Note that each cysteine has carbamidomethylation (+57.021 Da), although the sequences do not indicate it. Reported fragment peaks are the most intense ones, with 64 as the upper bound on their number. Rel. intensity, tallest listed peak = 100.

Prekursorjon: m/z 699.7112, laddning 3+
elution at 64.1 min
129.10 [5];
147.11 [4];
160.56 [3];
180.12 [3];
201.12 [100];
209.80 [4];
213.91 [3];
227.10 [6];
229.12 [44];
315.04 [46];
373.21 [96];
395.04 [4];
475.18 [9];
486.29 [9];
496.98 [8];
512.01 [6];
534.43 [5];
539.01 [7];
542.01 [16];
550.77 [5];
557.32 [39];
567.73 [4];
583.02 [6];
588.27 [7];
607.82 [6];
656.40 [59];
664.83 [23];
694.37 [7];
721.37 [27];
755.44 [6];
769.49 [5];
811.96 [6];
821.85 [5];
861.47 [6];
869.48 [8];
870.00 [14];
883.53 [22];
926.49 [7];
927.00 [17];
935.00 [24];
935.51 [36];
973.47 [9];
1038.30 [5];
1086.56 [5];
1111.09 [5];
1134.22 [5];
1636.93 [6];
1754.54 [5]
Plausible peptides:
1) DIMDLKQELQNLVAIPEK (prob. 99%)
PTMs: none | Chemical formula: C92H157N23O30S | Monoisotopic mass: 2096.1187 Da | Precursor error: -3.3 ppm | Intensity explained: 74% | Bonds covered: 13 of 17 | Protein match: bMERB domain-containing protein 1 (BMERB1, Q96MC5) | Location: 86-103 | Protein's organism: Homo sapiens | Precursor neutral mass: 2096.112 Da | Order not fixed by the main ion series: D1-I2, K6-E8, P16-E17
What each peak is: 129.10 = y1-H2O | 147.11 = y1 | 201.12 = a2 | 227.10 = internal-PE | 229.12 = b2 | 373.21 = y3 | 475.18 = b4 | 486.29 = y4 | 557.32 = y5 | 588.27 = b5 | 607.82 = b10(2+) | 656.40 = y6 | 664.83 = b11(2+) | 721.37 = b12(2+) | 755.44 = y13(2+) | 769.49 = y7 | 811.96 = y14(2+) | 869.48 = y15(2+) | 883.53 = y8 | 926.49 = y16-NH3(2+) | 935.00 = y16(2+) | 935.51 = y16(2+) isotope | 973.47 = b8 | 1086.56 = b9

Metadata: The sample comes from Homo sapiens. enzyme=trypsin. These are HCD spectra.